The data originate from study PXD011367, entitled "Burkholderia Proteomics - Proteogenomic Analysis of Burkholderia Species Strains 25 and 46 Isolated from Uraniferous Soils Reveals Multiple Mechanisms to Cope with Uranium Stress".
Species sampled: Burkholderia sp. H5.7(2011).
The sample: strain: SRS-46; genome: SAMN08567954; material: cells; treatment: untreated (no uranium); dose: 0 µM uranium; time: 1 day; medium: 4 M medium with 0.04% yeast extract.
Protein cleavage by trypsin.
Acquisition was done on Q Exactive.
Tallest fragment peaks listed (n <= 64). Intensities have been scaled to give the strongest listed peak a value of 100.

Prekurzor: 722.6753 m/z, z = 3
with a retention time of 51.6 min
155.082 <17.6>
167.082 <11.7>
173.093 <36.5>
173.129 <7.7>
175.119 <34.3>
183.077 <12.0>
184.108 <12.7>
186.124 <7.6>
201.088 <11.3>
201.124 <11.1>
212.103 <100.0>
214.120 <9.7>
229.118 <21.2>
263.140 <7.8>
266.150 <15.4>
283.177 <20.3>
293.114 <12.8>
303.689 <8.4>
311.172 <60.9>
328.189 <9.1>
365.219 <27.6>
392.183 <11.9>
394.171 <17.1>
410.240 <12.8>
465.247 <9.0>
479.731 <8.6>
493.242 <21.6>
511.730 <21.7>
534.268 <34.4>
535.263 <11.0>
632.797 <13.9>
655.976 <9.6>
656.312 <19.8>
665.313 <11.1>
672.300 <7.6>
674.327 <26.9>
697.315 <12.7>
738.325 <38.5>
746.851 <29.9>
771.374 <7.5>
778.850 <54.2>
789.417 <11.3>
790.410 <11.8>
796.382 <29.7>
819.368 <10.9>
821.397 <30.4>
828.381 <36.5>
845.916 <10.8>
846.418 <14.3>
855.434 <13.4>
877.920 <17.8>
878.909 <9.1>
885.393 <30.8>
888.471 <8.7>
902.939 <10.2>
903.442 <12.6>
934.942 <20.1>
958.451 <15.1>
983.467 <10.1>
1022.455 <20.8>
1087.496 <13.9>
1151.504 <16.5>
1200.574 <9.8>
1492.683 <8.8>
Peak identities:
311.172	internal PNV
778.850	y12^2
738.325	y6
828.381	y13^2
173.093	a2
534.268	y4
175.119	y1
885.393	y7
821.397	y7-CH4SO
746.851	y12-CH4SO^2
796.382	y13-CH4SO^2
674.327	y6-CH4SO
511.730	y8^2
493.242	b5-H2O
1022.455	y8
934.942	y15^2
656.312	y16^3 iso1
877.920	y14^2
394.171	b4-H2O
1151.504	y9
958.451	y8-CH4SO
846.418	y14-CH4SO^2 iso1
1087.496	y9-CH4SO
632.797	y10^2
410.240	internal PNVV
697.315	y11^2
903.442	y15-CH4SO^2 iso1
183.077	b2-H2O
392.183	internal VYE
201.088	b2
665.313	y11-CH4SO^2
819.368	y13-H2O^2
845.916	y14-CH4SO^2
902.939	y15-CH4SO^2
983.467	y16^2
655.976	y16^3
1492.683	y12-CH4SO
479.731	y8-CH4SO^2
Plausible peptides:
1. EAPNVVYELEHFGM[Oxidation]PFDR (0.99)
PTMs: oxidation on M14; Chemical formula: C98H140N24O30S; Error: +7.0 ppm; Bonds covered: 13 of 17; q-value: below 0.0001; Precursor neutral mass: 2165.004 Da; Residues whose order the peaks leave open: E1-A2, G13-M14, P15-D17